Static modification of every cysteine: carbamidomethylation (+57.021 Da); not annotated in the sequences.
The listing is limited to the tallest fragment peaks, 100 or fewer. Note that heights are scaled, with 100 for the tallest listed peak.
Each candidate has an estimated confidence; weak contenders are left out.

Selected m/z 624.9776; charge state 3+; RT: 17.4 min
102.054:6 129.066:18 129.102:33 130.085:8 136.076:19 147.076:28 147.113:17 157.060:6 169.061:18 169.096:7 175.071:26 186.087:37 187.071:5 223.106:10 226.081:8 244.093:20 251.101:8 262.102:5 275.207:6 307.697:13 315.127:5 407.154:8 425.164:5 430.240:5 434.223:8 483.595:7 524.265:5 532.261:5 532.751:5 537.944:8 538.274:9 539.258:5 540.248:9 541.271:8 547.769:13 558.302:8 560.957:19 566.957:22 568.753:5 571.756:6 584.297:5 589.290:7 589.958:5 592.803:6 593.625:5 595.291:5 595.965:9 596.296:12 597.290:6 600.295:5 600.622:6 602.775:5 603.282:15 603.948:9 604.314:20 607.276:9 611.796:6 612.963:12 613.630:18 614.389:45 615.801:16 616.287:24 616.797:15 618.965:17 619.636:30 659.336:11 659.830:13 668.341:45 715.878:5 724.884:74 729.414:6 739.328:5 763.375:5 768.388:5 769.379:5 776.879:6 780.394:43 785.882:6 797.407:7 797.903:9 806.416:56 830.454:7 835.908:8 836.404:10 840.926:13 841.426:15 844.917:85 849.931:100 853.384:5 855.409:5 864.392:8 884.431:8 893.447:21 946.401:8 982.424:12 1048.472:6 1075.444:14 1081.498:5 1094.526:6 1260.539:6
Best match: SSSYIQLHERTHTGEK
ID confidence: high
Next best: none found
Formula: C79H125N25O28 | Calculated mass: 1871.9126 Da | Explained intensity: 50% | Cleavages seen: 9 of 15 | Neutral mass: 1871.911 Da
Labelled peaks:
  102.054 imm. E
  129.102 y1-H2O
  130.085 y1-NH3
  136.076 imm. Y
  147.076 a2
  147.113 y1
  157.060 b2-H2O
  169.061 internal-GE-H2O
  175.071 b2
  187.071 internal-GE
  223.106 internal-SY-CO
  244.093 b3-H2O
  251.101 internal-SY
  262.102 b3
  407.154 b4-H2O
  425.164 b4
  434.223 y4
  537.944 y13(3+)
  538.274 y13(3+) iso1
  539.258 y9-NH3(2+)
  547.769 y9(2+)
  566.957 y14(3+)
  595.965 y15(3+)
  596.296 y15(3+) iso1
  604.314 y10(2+)
  659.336 y11-H2O(2+)
  659.830 y11-NH3(2+)
  668.341 y11(2+)
  715.878 y12-H2O(2+)
  724.884 y12(2+)
  797.407 y13-H2O(2+)
  797.903 y13-NH3(2+)
  806.416 y13(2+)
  840.926 y14-H2O(2+)
  841.426 y14-NH3(2+)
  849.931 y14(2+)
  893.447 y15(2+)
  1094.526 y9

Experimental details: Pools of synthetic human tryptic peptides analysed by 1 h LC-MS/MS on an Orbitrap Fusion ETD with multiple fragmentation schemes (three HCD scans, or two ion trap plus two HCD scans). Recorded for this sample: run type: standard. Ion dissociation was performed by HCD. Source: synthetic peptides.